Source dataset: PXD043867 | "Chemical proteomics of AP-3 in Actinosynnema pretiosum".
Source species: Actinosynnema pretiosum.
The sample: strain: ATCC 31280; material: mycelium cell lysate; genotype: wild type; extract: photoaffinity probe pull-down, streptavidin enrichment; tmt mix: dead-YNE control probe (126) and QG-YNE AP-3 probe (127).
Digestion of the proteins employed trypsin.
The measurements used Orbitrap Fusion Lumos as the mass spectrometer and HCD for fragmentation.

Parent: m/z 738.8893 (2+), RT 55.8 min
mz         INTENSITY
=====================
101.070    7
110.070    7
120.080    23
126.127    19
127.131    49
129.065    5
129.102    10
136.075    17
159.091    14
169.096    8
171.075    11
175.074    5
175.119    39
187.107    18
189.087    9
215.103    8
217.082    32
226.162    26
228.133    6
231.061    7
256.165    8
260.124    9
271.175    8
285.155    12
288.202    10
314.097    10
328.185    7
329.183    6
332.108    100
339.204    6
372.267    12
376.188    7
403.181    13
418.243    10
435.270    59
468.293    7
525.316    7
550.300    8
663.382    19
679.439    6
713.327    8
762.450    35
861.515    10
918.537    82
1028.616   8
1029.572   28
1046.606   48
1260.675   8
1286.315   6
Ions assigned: y1 at 175.12, y2 at 288.20, y3 at 435.27, y4 at 550.30, y5 at 663.38, y6 at 762.45, y7 at 861.52, y8 at 918.54, y9 at 1046.61, b2 at 217.08, b3 at 332.11, y2-NH3 at 271.18, y3-NH3 at 418.24, y9-NH3 at 1029.57, b3-H2O at 314.10, a2 at 189.09, DV-CO internal at 187.11, DV internal at 215.10, VQ internal at 228.13, DD internal at 231.06, GVV internal at 256.17, VQG internal at 285.16, VLD internal at 328.19, LDF internal at 376.19, Q immonium at 101.07, F immonium at 120.08
Top hit: TDDVQGVVLDFLR, firm
Modifications: none | Calculated mass: 1475.7620 Da | Precursor error: +1.4 ppm | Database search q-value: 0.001 | Measured neutral mass: 1475.764 Da | Residues whose order the peaks leave open: T1-D2